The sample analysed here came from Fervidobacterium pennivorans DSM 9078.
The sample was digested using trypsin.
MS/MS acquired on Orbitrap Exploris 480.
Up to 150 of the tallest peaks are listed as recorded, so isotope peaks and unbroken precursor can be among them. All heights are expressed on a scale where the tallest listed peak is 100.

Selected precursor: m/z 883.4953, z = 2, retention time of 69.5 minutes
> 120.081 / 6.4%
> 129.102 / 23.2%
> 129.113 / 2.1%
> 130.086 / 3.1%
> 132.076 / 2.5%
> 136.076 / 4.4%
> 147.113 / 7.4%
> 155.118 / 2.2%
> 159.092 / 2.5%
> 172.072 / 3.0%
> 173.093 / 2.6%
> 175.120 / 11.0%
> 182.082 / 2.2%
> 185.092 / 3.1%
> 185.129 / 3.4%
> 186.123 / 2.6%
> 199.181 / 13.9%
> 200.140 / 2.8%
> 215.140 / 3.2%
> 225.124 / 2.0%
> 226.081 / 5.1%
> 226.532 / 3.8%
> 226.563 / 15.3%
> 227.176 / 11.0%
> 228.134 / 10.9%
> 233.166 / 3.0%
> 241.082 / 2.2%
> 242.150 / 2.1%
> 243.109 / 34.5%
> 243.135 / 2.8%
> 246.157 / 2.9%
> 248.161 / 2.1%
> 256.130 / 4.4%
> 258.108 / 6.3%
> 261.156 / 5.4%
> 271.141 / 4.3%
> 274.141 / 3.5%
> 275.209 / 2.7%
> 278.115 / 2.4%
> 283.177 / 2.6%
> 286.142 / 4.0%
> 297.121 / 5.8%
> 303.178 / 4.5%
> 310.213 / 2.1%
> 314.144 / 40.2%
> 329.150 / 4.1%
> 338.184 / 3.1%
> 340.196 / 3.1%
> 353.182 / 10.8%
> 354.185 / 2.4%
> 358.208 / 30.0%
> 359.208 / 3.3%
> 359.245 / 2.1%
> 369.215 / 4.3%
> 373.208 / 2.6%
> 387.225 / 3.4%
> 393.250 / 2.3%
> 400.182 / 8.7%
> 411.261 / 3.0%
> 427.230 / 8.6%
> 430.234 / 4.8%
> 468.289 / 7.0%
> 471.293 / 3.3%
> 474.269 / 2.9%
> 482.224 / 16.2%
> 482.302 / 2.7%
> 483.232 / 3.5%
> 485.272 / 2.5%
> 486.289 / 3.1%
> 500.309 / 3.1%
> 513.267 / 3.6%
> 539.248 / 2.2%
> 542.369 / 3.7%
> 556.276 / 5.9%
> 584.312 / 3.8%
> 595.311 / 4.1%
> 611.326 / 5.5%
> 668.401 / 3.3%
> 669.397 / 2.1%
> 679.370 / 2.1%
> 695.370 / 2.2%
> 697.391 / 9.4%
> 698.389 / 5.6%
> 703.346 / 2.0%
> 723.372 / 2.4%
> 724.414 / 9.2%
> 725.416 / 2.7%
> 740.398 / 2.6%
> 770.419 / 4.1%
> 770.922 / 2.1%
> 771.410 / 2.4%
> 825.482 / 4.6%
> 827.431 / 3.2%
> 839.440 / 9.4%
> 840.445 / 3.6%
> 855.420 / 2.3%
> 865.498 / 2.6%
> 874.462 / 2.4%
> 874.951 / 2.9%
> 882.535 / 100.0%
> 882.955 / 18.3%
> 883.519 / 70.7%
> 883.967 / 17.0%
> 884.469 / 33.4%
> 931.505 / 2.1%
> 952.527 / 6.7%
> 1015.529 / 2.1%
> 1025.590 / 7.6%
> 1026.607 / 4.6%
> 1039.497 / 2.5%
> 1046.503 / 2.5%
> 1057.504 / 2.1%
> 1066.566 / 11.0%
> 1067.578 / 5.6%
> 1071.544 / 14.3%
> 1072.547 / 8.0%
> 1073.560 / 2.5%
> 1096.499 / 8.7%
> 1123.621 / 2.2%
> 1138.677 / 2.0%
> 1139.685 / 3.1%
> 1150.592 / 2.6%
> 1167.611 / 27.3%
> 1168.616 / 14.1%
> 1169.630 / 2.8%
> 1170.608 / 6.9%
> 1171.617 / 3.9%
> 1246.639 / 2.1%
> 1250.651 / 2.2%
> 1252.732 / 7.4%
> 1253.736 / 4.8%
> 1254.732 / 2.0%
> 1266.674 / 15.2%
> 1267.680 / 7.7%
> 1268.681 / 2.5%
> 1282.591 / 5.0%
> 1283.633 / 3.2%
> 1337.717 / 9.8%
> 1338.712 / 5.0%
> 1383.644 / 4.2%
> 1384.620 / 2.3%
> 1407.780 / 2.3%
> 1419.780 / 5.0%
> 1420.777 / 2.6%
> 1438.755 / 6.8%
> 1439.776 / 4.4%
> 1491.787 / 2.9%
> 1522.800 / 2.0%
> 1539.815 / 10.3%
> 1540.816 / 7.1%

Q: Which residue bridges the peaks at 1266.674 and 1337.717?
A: Spacing 71.043 -> alanine (A), residue mass 71.037.

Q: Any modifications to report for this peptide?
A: No.

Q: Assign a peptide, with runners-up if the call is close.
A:
- IITTAVTNLDIHDIAR | 99%

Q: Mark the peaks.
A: 129.113 [imm. R], 175.120 [y1], 199.181 [a2], 227.176 [b2], 246.157 [y2], 256.130 [internal-TTA-H2O], 274.141 [internal-TTA], 310.213 [b3-H2O], 359.245 [y3], 373.208 [internal-TTAV], 387.225 [internal-ITTA], 411.261 [b4-H2O], 474.269 [y4], 482.302 [b5-H2O], 500.309 [b5], 584.312 [y10^2], 611.326 [y5], 695.370 [b13-H2O^2], 724.414 [y6], 725.416 [y6+i], 770.419 [y14^2], 770.922 [y14^2+i], 839.440 [y7], 840.445 [y7+i], 952.527 [y8], 1066.566 [y9], 1067.578 [y9+i], 1150.592 [y10-NH3], 1167.611 [y10], 1168.616 [y10+i], 1169.630 [y10+2i], 1266.674 [y11], 1267.680 [y11+i], 1268.681 [y11+2i], 1337.717 [y12], 1338.712 [y12+i], 1438.755 [y13], 1522.800 [y14-NH3], 1539.815 [y14], 1540.816 [y14+i]

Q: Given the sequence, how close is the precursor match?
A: Since the calculated m/z is 883.4940, the error works out to +1.5 ppm.